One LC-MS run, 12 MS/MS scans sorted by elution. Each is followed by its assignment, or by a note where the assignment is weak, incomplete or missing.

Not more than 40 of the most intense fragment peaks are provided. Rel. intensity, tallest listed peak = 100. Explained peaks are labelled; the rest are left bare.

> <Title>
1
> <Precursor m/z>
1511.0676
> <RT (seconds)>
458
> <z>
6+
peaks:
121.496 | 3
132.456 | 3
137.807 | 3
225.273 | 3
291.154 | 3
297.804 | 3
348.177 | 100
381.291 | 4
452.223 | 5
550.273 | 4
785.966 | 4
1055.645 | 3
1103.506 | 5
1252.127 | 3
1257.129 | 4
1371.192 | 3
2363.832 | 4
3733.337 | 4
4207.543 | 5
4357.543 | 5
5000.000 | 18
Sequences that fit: unassigned

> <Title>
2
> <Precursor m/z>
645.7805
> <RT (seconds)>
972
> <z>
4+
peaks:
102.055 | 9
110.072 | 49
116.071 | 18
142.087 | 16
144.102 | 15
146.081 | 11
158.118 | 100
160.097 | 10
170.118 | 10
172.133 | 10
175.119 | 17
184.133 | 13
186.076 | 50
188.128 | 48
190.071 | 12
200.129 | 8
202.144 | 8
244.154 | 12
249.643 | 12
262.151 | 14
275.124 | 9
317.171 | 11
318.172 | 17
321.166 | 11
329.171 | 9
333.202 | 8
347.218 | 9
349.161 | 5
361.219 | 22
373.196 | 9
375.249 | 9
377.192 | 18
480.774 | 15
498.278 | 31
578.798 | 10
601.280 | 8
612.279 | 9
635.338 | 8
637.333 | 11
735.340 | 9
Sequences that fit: none found

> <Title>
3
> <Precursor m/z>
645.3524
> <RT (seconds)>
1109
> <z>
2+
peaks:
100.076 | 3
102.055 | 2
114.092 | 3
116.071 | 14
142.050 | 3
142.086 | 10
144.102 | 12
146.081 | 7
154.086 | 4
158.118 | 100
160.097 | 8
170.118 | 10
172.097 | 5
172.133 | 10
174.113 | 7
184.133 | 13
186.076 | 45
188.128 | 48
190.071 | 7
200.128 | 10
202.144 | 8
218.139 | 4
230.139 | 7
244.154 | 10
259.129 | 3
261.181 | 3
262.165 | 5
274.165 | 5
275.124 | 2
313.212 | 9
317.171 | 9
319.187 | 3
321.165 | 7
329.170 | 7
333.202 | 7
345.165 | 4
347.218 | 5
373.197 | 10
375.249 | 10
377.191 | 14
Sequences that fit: unknown

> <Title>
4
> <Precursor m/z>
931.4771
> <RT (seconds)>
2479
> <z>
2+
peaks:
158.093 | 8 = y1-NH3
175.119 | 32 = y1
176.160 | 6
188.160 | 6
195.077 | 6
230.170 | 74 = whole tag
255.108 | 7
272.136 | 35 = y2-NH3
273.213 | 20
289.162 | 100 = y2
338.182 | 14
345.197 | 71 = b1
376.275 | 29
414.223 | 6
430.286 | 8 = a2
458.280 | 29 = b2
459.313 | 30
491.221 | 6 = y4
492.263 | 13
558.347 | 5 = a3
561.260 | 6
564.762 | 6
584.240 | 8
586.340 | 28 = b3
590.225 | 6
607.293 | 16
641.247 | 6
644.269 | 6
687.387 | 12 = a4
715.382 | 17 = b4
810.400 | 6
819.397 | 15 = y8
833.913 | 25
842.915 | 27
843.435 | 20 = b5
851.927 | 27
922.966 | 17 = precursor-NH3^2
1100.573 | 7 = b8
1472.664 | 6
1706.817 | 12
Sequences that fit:
1. [TMT6plex]-DLQEQSLGASLSDNR [0.99]

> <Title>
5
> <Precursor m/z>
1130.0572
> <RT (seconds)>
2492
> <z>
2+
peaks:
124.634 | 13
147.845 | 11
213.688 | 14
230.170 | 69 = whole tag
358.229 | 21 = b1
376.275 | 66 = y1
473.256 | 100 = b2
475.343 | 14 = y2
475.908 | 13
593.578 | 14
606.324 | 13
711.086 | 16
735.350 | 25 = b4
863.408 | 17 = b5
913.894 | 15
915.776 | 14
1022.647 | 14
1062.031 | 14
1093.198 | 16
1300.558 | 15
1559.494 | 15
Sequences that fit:
1. [TMT6plex]-QDFDQM[Oxidation]M[Oxidation]QEIQEVK[TMT6plex] [0.90]

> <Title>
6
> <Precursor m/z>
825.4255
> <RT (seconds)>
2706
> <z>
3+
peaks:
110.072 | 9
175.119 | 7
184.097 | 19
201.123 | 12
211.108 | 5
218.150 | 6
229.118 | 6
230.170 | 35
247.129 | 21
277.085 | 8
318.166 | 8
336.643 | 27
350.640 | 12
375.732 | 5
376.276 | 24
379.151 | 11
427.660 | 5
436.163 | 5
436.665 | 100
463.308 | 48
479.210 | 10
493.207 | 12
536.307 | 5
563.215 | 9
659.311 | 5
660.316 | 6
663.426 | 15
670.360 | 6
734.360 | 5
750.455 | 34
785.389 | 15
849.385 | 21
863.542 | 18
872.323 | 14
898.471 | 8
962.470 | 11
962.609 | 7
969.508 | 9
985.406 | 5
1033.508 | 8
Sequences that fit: unassigned

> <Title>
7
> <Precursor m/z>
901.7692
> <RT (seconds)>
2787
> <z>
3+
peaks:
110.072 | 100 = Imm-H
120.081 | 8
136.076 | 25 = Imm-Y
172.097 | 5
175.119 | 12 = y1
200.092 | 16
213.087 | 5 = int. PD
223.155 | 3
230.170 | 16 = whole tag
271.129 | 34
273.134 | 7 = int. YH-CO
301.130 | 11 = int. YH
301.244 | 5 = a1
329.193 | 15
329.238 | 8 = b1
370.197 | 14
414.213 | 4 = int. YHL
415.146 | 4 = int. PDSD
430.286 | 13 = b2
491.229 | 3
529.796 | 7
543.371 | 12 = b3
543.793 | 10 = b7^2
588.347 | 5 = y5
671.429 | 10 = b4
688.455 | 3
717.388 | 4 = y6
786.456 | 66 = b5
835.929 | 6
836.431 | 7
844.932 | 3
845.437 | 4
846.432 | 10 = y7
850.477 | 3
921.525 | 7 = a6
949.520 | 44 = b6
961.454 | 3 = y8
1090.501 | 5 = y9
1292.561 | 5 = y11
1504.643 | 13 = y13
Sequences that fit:
1. [TMT6plex]-VTLQDYHLPDSDEDEETAIQR [0.99]

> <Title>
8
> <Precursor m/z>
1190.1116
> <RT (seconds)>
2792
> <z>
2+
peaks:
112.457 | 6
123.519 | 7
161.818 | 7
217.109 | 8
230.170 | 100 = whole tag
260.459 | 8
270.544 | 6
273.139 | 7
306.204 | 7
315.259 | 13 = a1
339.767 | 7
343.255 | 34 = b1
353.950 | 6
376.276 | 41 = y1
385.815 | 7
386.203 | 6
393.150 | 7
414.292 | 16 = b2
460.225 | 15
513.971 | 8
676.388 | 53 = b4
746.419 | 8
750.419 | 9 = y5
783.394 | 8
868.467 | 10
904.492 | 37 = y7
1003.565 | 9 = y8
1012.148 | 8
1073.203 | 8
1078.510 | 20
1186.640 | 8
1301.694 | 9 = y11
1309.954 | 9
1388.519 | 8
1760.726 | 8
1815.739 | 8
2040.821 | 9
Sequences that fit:
1. [TMT6plex]-IAFDAESDPSNVPGSGTEK[TMT6plex] [0.90]

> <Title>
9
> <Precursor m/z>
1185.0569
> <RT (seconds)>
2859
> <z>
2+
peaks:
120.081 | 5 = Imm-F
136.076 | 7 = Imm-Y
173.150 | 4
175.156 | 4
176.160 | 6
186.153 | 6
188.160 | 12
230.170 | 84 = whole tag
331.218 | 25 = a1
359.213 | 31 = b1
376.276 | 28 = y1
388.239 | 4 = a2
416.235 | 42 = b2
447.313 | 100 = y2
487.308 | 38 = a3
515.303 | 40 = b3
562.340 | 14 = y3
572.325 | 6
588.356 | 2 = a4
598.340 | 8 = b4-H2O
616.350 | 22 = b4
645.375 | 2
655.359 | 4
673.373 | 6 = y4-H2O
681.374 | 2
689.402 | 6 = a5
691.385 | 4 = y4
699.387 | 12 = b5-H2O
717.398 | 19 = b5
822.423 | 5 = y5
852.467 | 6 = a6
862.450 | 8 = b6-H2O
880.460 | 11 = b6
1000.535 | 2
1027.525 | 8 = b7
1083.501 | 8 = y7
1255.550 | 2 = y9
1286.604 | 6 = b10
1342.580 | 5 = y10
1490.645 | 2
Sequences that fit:
1. [TMT6plex]-EGVTTYFSGDC[Carbamidomethyl]TMEDAK[TMT6plex] [0.99]

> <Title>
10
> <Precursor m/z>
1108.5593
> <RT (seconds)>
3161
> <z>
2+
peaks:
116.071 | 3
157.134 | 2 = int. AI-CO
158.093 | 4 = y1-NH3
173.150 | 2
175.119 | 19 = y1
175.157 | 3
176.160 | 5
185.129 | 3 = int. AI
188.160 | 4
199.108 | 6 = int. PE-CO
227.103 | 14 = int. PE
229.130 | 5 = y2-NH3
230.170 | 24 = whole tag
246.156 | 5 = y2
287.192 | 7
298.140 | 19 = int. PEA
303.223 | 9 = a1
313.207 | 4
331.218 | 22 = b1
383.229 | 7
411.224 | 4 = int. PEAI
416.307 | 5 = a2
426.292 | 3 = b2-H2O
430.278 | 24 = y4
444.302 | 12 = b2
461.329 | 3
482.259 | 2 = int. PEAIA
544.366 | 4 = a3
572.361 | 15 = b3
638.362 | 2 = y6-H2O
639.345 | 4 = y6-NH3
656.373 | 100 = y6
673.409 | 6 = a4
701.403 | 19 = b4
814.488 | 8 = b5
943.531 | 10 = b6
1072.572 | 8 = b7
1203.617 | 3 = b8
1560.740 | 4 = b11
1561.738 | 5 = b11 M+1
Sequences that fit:
1. [TMT6plex]-TLQELEEMQNDPEAIAR [0.99]

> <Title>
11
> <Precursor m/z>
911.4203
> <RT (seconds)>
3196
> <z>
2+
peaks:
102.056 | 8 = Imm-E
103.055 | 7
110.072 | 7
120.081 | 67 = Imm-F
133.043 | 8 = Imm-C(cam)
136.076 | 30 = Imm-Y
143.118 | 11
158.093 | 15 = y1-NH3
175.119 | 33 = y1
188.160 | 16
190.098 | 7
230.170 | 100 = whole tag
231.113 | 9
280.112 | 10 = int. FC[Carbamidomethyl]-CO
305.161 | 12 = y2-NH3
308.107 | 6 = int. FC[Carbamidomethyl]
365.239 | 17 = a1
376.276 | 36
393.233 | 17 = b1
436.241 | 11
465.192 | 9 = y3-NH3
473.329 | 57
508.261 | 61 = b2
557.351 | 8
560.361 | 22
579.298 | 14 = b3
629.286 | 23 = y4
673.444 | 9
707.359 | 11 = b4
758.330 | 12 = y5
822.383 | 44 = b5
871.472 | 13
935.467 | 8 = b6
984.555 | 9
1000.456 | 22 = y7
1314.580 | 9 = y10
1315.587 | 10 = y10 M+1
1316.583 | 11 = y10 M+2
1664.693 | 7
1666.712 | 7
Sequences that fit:
1. [TMT6plex]-YDAQDLEEFC[Carbamidomethyl]FR [0.99]

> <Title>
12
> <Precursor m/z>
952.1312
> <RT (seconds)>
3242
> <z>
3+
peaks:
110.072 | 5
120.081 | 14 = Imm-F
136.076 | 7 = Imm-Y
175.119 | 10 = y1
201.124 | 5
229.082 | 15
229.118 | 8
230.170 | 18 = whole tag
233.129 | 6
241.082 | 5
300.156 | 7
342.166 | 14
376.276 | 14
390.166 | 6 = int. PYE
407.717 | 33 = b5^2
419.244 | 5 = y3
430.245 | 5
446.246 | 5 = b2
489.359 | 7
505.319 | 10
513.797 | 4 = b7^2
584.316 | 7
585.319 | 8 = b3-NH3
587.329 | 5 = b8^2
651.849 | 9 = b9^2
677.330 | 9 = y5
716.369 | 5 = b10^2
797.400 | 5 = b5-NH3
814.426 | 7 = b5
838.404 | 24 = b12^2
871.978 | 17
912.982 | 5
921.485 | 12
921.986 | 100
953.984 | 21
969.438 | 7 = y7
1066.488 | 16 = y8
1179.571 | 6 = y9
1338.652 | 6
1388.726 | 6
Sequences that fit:
1. [TMT6plex]-SERPDLVFEEEDLPYEEEIMR [0.99]

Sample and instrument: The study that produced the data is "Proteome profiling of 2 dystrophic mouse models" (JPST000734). Sample organism: Mus musculus. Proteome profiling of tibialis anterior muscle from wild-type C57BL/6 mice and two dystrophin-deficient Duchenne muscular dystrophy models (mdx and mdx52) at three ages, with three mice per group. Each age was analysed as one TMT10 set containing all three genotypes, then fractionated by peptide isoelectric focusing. Sample conditions: strain: C57BL/6 background; material: tibialis anterior muscle; health: mixed: healthy and Duchenne muscular dystrophy models; multiplexed genotypes: wild type, mdx, mdx52 (3 mice each); fraction: IEF fraction 10. Cleaved with trypsin. Note that the data were acquired on Q Exactive with HCD fragmentation.